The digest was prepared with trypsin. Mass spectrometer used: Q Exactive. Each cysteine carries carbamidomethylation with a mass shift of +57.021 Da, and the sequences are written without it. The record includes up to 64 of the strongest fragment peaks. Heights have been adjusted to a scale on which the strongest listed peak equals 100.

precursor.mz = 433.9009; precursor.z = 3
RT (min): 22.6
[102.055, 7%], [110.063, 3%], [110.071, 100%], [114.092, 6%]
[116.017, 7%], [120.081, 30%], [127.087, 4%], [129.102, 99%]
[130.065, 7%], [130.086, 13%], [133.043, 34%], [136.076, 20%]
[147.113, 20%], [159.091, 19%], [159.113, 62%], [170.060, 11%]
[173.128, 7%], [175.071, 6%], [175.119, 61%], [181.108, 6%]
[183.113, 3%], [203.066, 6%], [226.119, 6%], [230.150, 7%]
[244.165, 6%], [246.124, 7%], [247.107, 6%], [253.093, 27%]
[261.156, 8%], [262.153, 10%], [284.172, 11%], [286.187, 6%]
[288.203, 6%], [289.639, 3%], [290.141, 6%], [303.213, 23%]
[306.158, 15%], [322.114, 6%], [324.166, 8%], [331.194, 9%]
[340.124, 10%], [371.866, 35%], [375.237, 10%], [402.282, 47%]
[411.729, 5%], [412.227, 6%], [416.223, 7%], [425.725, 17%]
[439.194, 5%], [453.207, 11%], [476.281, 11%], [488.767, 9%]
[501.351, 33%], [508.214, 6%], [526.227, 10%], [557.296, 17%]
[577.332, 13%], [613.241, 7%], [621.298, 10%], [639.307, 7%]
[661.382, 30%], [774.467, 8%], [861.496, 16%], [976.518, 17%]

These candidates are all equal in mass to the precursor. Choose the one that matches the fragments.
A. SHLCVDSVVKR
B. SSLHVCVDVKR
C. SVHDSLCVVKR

SVHDSLCVVKR, choice C. A count of matched b and y ions gives 4 for A, 4 for B and 15 for C.

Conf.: almost certain
Assigned peaks:
175.119  y1
303.213  y2
402.282  y3
501.351  y4
661.382  y5
331.194  y5 2+
774.467  y6
861.496  y7
976.518  y8
488.767  y8 2+
557.296  y9 2+
371.866  y9 3+
324.166  b3
439.194  b4
526.227  b5
639.307  b6
286.187  y2-NH3
306.158  b3-H2O
508.214  b5-H2O
621.298  b6-H2O
159.113  a2
175.071  internal-DS-CO
203.066  internal-DS
253.093  internal-HD
322.114  internal-HDS-H2O
340.124  internal-HDS
453.207  internal-HDSL
110.071  imm(H)
133.043  imm(C(cam))